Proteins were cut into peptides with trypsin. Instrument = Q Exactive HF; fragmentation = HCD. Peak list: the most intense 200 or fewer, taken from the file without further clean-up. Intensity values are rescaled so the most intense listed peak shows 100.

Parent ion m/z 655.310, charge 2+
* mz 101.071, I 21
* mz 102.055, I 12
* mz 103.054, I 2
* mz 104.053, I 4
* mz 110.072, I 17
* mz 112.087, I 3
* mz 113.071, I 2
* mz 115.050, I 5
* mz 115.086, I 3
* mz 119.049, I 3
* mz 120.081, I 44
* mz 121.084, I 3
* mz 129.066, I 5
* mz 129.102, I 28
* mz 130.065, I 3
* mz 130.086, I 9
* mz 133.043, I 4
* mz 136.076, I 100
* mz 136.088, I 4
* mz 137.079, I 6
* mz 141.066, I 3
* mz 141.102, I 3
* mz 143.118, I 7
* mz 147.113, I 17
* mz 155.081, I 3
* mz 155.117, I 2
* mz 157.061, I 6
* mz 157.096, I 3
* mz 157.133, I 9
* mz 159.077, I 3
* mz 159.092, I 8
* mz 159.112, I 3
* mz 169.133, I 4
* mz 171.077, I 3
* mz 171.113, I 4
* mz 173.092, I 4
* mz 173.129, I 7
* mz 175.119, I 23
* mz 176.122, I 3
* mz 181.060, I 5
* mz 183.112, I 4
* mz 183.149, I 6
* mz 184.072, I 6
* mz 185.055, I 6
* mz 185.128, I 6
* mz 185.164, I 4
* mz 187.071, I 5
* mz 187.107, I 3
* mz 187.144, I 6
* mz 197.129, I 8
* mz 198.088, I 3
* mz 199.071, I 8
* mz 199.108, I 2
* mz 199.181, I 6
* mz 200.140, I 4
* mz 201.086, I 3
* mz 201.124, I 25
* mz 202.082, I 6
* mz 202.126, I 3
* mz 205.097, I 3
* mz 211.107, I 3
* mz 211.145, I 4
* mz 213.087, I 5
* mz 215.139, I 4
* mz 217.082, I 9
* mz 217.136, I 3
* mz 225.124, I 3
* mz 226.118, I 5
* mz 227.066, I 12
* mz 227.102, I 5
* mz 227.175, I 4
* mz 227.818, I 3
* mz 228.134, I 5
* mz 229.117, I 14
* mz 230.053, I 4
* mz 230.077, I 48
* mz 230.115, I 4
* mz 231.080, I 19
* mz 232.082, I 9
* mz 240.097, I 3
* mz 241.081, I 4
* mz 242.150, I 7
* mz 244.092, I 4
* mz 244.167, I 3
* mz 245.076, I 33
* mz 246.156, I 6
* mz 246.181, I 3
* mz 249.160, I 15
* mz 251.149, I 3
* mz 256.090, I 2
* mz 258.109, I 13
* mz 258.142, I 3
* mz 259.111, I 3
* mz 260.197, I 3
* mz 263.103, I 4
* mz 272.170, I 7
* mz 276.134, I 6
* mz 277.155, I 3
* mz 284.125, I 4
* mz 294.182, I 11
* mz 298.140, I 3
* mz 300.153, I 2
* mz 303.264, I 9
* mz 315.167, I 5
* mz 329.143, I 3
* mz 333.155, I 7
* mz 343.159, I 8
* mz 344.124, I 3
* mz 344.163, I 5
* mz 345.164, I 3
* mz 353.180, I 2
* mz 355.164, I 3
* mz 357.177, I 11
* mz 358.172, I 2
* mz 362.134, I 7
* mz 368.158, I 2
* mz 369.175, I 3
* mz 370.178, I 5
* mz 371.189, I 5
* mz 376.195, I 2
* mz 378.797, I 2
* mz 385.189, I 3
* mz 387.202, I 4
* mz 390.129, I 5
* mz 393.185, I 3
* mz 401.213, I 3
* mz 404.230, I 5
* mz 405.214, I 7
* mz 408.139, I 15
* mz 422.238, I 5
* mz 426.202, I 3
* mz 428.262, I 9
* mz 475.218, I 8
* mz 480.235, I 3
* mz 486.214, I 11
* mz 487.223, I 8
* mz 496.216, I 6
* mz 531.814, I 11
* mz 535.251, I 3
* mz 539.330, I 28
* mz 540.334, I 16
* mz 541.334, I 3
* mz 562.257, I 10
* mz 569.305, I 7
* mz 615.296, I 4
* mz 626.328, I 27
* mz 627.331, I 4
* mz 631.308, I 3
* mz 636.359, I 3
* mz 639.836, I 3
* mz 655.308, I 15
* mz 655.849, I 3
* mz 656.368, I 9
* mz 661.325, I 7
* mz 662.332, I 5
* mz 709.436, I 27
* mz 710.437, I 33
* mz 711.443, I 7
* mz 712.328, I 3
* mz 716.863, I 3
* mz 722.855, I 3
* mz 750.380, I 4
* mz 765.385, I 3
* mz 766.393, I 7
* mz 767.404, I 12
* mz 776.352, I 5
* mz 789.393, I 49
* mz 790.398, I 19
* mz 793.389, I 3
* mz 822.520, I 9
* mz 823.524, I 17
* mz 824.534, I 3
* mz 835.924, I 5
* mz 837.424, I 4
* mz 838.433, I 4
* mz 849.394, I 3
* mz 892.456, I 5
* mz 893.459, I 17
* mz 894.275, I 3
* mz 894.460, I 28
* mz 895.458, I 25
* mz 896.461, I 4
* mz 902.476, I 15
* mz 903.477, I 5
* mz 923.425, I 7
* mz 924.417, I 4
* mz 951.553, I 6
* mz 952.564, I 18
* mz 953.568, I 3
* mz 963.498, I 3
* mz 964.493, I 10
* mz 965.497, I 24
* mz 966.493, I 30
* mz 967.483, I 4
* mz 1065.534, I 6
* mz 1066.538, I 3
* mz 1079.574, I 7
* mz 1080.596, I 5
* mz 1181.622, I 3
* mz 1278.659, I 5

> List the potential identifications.
EDYIYGFQFK
ID confidence: very high
Lower-ranked matches: nothing close

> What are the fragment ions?
| m/z | ion |
|---|---|
| 147.113 | y1 |
| 294.182 | y2 |
| 422.238 | y3 |
| 569.305 | y4 |
| 626.328 | y5 |
| 789.393 | y6 |
| 902.476 | y7 |
| 1065.534 | y8 |
| 245.076 | b2 |
| 408.139 | b3 |
| 129.102 | y1-H2O |
| 130.086 | y1-NH3 |
| 277.155 | y2-NH3 |
| 404.230 | y3-H2O |
| 405.214 | y3-NH3 |
| 227.066 | b2-H2O |
| 390.129 | b3-H2O |
| 102.055 | a1 |
| 217.082 | a2 |
| 655.308 | parent++ |
| 333.155 | internal GFQ |
| 368.158 | internal YGF |
| 496.216 | internal YGFQ |
| 101.071 | immonium Q |
| 120.081 | immonium F |
| 136.076 | immonium Y |
| 121.084 | immonium F iso1 |
| 137.079 | immonium Y iso1 |
| 627.331 | y5 iso1 |
| 790.398 | y6 iso1 |
| 903.477 | y7 iso1 |
| 1066.538 | y8 iso1 |
Likely also present: DLQEIGIPLGPR/2 at m/z 654.37, with y1 175.119, b2 229.117, y2 272.170, b3 357.177, y5 539.330, y7 709.436, y8 822.520